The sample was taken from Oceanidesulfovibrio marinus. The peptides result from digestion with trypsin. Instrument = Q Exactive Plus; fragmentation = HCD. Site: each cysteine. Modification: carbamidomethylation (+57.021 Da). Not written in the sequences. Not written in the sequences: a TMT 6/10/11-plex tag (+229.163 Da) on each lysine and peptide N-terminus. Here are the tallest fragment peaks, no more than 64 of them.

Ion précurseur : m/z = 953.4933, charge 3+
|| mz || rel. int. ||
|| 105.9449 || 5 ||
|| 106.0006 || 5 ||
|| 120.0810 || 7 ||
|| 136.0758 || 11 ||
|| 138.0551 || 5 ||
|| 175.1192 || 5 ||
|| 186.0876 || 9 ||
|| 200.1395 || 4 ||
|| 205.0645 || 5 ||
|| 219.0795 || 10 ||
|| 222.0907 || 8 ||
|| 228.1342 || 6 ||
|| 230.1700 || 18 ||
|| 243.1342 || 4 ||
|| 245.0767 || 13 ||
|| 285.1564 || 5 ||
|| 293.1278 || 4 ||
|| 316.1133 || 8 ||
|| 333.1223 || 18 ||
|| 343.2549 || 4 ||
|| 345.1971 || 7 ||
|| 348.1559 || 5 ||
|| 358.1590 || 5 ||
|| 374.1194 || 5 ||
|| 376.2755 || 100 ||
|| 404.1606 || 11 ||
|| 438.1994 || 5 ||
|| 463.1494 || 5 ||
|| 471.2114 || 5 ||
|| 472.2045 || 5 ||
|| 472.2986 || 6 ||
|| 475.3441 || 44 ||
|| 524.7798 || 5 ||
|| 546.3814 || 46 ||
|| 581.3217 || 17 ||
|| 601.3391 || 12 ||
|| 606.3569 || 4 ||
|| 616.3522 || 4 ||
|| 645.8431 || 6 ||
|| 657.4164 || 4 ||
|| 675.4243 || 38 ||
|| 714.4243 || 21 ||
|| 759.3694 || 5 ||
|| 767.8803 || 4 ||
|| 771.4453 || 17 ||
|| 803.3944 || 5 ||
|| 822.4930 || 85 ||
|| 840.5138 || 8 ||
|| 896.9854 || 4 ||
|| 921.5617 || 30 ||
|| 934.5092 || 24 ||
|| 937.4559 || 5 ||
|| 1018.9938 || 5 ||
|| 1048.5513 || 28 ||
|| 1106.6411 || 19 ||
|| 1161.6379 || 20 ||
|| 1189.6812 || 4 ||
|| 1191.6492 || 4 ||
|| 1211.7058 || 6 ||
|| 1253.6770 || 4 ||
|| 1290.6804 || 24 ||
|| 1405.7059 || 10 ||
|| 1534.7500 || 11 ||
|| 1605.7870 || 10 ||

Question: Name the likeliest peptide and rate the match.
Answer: LEELGYNLEDEAM[Oxidation]GQVFEAVK (near certain)

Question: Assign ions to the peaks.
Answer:
ion	m/z
y_1	376.2755
y_5	822.4930
y_3	546.3814
y_2	475.3441
y_4	675.4243
y_6	921.5617
b_7	1048.5513
b_6	934.5092
b_9	1290.6804
b_4	714.4243
b_8	1161.6379
y_8	1106.6411
int(M[Oxidation]GQ)	333.1223
cleaved tag	230.1700
b_5	771.4453
int(ED)	245.0767
b_3	601.3391
imm Y	136.0758
int(AM[Oxidation]GQ)	404.1606
b_11	1534.7500
int(AM[Oxidation])	219.0795
b_12	1605.7870
b_10	1405.7059
int(GQ)	186.0876
int(DEA)	316.1133
imm F	120.0810
b_2	472.2986
int(NL)	228.1342
int(M[Oxidation]G)	205.0645
int(FEA)	348.1559
int(DEAM[Oxidation])	463.1494
int(EDE)	374.1194
int(GQV)	285.1564
int(NLED)	472.2045
int(LED)	358.1590
int(NL-CO)	200.1395
b_1	343.2549
y_9	1253.6770
y_4-H2O	657.4164
y_9-CH4SO	1189.6812
int(EL)	243.1342

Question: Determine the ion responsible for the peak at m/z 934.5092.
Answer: m/z 934.5092 corresponds to b_6, i.e. the first 6 residues (LEELGY), charge 1+.

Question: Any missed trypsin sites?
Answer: None.

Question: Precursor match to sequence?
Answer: Error in ppm: +4.2 (calculated m/z 953.4893).

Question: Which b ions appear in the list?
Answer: b1, b2, b3, b4, b5, b6, b7, b8, b9, b10, b11 and b12.